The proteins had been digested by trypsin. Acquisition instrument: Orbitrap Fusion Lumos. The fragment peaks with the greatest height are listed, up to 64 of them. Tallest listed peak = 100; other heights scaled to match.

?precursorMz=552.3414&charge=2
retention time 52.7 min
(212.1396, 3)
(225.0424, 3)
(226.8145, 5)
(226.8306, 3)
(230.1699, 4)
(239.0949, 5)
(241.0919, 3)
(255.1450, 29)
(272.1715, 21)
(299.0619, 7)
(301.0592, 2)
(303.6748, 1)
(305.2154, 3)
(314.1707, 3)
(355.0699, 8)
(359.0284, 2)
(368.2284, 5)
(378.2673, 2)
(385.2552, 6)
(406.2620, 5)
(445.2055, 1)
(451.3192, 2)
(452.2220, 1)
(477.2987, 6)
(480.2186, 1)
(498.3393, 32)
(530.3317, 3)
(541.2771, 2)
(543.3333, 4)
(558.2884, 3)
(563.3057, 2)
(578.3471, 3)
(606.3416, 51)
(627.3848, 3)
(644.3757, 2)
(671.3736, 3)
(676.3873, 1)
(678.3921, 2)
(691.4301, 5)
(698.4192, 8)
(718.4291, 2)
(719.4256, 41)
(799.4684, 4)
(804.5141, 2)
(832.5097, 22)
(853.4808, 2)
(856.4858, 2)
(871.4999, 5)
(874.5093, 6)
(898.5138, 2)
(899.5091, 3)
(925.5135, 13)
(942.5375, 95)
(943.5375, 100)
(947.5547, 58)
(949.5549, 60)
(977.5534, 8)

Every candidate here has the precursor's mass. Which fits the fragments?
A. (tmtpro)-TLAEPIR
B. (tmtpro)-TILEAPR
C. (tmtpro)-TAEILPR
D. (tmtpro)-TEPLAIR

It's C: (tmtpro)-TAEILPR.

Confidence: probable, 95%
Ion assignments: 255.15 (y2-NH3), 272.17 (y2), 305.22 (tag ion), 314.17 (internal AEI), 368.23 (y3-NH3), 378.27 (a1), 385.26 (y3), 406.26 (b1), 477.30 (b2), 498.34 (y4), 543.33 (precursor-H2O++), 578.35 (a3), 606.34 (b3), 627.38 (y5), 691.43 (a4), 698.42 (y6), 719.43 (b4), 804.51 (a5), 832.51 (b5)